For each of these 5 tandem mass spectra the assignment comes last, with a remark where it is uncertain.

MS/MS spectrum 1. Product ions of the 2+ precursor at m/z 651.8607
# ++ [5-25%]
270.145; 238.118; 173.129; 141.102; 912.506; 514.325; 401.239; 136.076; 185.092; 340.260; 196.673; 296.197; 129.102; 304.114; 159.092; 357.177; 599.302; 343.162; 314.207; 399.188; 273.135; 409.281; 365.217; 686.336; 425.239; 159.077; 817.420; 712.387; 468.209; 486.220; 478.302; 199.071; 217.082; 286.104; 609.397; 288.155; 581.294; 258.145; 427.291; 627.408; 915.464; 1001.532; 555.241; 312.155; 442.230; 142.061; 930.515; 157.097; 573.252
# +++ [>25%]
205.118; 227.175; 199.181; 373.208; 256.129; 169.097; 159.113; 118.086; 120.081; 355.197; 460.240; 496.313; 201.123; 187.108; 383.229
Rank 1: LLISSLSESPASV
Match probability: 0.99
Order not shown by the fragments: S7-E8, P10-A11
Assignments:
m/z 118.086: y1
m/z 141.102: int(PA-CO)
m/z 157.097: int(SP-CO)
m/z 159.077: int(AS)
m/z 169.097: int(PA)
m/z 173.129: int(IS-CO)
m/z 185.092: int(SP)
m/z 187.108: y2-H2O
m/z 199.071: int(SE-H2O)
m/z 199.181: a2
m/z 201.123: int(IS)
m/z 205.118: y2
m/z 217.082: int(SE)
m/z 227.175: b2
m/z 238.118: int(SPA-H2O)
m/z 256.129: int(SPA)
m/z 258.145: y3-H2O
m/z 270.145: int(ISS-H2O)
m/z 286.104: int(SES-H2O)
m/z 288.155: int(ISS)
m/z 296.197: int(LIS-H2O)
m/z 304.114: int(SES)
m/z 314.207: int(LIS)
m/z 340.260: b3
m/z 343.162: int(SPAS)
m/z 355.197: y4-H2O
m/z 373.208: y4
m/z 401.239: int(LISS)
m/z 409.281: b4-H2O
m/z 427.291: b4
m/z 442.230: y5-H2O
m/z 460.240: y5
m/z 496.313: b5-H2O
m/z 514.325: b5
m/z 609.397: b6-H2O
m/z 627.408: b6
m/z 912.506: b9-H2O
m/z 930.515: b9

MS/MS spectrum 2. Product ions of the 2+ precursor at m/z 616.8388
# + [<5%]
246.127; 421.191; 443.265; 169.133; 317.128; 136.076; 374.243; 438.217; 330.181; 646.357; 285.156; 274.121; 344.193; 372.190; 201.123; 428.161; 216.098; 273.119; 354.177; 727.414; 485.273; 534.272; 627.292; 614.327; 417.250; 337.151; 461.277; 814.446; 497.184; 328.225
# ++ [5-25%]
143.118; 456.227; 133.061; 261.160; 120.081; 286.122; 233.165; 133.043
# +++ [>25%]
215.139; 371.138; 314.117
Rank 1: FLLSQGVC[Carbamidomethyl]IPV
Match probability: 0.99
Order not shown by the fragments: F1-L2, Q5-G6, V7-C8, P10-V11
Assignments:
m/z 120.081: immonium F
m/z 133.043: immonium C(cam)
m/z 201.123: int(LS)
m/z 215.139: y2
m/z 216.098: int(SQ)
m/z 233.165: a2
m/z 246.127: int(C[Carbamidomethyl]I-CO)
m/z 261.160: b2
m/z 273.119: int(SQG)
m/z 274.121: int(C[Carbamidomethyl]I)
m/z 285.156: int(QGV)
m/z 317.128: int(GVC[Carbamidomethyl])
m/z 328.225: y3
m/z 372.190: int(SQGV)
m/z 374.243: b3
m/z 443.265: b4-H2O
m/z 461.277: b4
m/z 646.357: b6
m/z 727.414: b7-H2O

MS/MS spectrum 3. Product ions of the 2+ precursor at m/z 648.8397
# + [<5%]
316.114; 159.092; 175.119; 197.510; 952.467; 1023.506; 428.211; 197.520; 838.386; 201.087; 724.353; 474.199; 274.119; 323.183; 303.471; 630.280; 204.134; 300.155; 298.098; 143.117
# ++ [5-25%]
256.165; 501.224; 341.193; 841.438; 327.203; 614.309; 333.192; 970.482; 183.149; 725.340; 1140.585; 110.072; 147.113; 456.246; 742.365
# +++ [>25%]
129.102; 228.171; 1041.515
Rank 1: [Carbamidomethyl]-VVAEVQIC[Carbamidomethyl]HGK
Match probability: 0.85
Order not shown by the fragments: none
Assignments:
m/z 110.072: immonium H
m/z 129.102: a1
m/z 147.113: y1
m/z 201.087: int(AE)
m/z 204.134: y2
m/z 228.171: a2
m/z 256.165: b2
m/z 298.098: int(C[Carbamidomethyl]H)
m/z 300.155: int(VAE)
m/z 323.183: y3-H2O
m/z 327.203: b3
m/z 341.193: y3
m/z 428.211: int(AEVQ)
m/z 456.246: b4
m/z 501.224: y4
m/z 614.309: y5
m/z 725.340: y6-NH3
m/z 742.365: y6
m/z 841.438: y7
m/z 952.467: y8-H2O
m/z 970.482: y8
m/z 1023.506: y9-H2O
m/z 1041.515: y9
m/z 1140.585: y10

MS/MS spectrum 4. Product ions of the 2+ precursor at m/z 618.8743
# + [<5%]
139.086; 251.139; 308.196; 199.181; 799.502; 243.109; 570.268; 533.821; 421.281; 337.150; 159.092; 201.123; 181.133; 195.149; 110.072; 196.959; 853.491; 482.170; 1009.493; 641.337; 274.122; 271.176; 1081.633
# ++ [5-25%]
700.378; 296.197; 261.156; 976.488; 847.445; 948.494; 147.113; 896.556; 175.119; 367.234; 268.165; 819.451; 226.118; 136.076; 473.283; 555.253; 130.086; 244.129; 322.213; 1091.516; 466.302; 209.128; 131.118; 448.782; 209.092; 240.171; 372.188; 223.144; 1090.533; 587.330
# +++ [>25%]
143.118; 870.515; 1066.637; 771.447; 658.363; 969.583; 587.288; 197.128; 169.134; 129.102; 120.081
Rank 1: [Carbamidomethyl]-LPVVLANGQIR
Match probability: 0.80
Assignments:
m/z 143.118: a1
m/z 169.134: int(PV-CO)
m/z 175.119: y1
m/z 197.128: int(PV)
m/z 240.171: a2
m/z 243.109: int(ANG)
m/z 268.165: b2
m/z 271.176: y2-NH3
m/z 296.197: int(PVV)
m/z 367.234: b3
m/z 466.302: b4
m/z 473.283: y4
m/z 533.821: y10 2+
m/z 587.330: y5
m/z 641.337: y6-NH3
m/z 658.363: y6
m/z 771.447: y7
m/z 853.491: y8-NH3
m/z 870.515: y8
m/z 969.583: y9
m/z 1066.637: y10

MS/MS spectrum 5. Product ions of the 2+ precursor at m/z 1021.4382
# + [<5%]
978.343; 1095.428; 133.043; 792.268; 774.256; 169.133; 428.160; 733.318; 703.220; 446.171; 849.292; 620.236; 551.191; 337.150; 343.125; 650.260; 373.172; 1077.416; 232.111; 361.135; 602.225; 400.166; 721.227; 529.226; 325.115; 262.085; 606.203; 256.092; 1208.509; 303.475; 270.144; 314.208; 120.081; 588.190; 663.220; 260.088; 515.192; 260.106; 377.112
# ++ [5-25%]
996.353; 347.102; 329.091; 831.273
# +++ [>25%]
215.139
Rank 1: EGC[Carbamidomethyl]VC[Carbamidomethyl]DAGFVLSGDTC[Carbamidomethyl]VPV
Match probability: 0.99
Order not shown by the fragments: E1-C3, S12-C16, P18-V19
Assignments:
m/z 120.081: immonium F
m/z 133.043: immonium C(cam)
m/z 215.139: y2
m/z 232.111: int(C[Carbamidomethyl]V-CO)
m/z 260.088: int(SGD)
m/z 260.106: int(C[Carbamidomethyl]V)
m/z 262.085: int(TC[Carbamidomethyl])
m/z 314.208: y3
m/z 329.091: b3-H2O
m/z 347.102: b3
m/z 361.135: int(SGDT)
m/z 373.172: int(LSGD)
m/z 377.112: int(DTC[Carbamidomethyl])
m/z 428.160: b4-H2O
m/z 446.171: b4
m/z 588.190: b5-H2O
m/z 606.203: b5
m/z 703.220: b6-H2O
m/z 721.227: b6
m/z 774.256: b7-H2O
m/z 792.268: b7
m/z 831.273: b8-H2O
m/z 849.292: b8
m/z 978.343: b9-H2O
m/z 996.353: b9
m/z 1077.416: b10-H2O
m/z 1095.428: b10
m/z 1208.509: b11

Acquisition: The sample was sourced from Homo sapiens. Recorded for this sample: material: sputum. The peptides come from proteins digested with trypsin. The peptides were measured on Q Exactive HF.